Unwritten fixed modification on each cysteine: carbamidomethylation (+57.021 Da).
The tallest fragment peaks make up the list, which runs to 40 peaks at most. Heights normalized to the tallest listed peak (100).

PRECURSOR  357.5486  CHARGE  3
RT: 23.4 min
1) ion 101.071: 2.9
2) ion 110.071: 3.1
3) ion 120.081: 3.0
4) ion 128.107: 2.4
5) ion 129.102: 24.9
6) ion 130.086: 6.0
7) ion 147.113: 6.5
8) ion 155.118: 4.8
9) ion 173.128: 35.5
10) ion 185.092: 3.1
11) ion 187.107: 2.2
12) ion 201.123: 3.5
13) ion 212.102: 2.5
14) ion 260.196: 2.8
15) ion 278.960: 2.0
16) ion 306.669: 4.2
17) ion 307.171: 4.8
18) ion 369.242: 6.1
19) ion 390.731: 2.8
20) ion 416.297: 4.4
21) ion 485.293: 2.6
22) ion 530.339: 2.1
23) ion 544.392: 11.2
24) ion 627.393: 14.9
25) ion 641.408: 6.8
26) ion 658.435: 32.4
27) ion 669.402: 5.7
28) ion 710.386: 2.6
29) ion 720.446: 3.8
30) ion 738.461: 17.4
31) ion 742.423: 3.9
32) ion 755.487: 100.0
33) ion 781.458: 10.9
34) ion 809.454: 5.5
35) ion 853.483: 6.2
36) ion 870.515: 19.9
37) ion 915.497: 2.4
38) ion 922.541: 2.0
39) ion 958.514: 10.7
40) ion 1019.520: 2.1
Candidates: {"TVDPNKRLK": "99%"}
PTMs: none; Molecular formula: C46H83N15O14; Theoretical neutral mass: 1069.6244 Da; Precursor mass error: -0.4 ppm; Share of listed intensity explained: 72%; Backbone bonds with an ion: 8 of 8; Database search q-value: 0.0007; Residues whose order the peaks leave open: none
What each peak is: 755.487 y6, 173.128 a2, 658.435 y5, 129.102 y1-H2O, 870.515 y7, 738.461 y6-NH3, 544.392 y4, 641.408 y5-NH3, 147.113 y1, 853.483 y7-NH3, 130.086 y1-NH3, 416.297 y3, 201.123 b2, 260.196 y2, 485.293 y8++, 212.102 internal PN

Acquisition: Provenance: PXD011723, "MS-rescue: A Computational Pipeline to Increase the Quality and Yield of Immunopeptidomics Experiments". Sample organism: Homo sapiens. Take into account that no protease digestion was applied to these peptides. What were the spectra measured on? Orbitrap Fusion Lumos.